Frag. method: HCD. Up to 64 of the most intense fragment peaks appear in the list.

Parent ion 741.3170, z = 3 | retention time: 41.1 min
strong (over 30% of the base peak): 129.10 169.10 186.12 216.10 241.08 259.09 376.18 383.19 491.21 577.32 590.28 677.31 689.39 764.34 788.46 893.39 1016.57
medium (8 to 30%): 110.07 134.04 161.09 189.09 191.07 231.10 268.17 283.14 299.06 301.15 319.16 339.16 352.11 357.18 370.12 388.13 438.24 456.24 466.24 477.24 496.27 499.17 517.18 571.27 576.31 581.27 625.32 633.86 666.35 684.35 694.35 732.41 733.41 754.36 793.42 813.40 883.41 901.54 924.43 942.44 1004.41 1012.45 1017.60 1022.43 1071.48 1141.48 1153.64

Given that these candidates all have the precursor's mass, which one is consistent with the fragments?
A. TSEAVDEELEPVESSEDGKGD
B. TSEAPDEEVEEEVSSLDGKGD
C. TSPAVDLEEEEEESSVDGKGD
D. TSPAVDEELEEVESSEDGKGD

Final answer: C, TSPAVDLEEEEEESSVDGKGD.

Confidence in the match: 0.99
Fragment annotation: 134.04: y1+, 161.09: a2+, 169.10: internal PA, 186.12: internal GK, 189.09: b2+, 191.07: y2+, 231.10: internal EE-CO, 241.08: internal EE-H2O, 259.09: internal EE, 268.17: internal PAV, 301.15: y3-H2O+, 319.16: y3+, 357.18: b4+, 370.12: internal EEE-H2O, 376.18: y4+, 383.19: internal PAVD, 388.13: internal EEE, 438.24: b5-H2O+, 456.24: b5+, 491.21: y5+, 496.27: internal PAVDL, 517.18: internal EEEE, 571.27: b6+, 590.28: y6+, 625.32: internal PAVDLE, 666.35: b7-H2O+, 677.31: y7+, 684.35: b7+, 764.34: y8+, 813.40: b8+, 893.39: y9+, 924.43: b9-H2O+, 942.44: b9+, 1004.41: y10-H2O+, 1022.43: y10+, 1071.48: b10+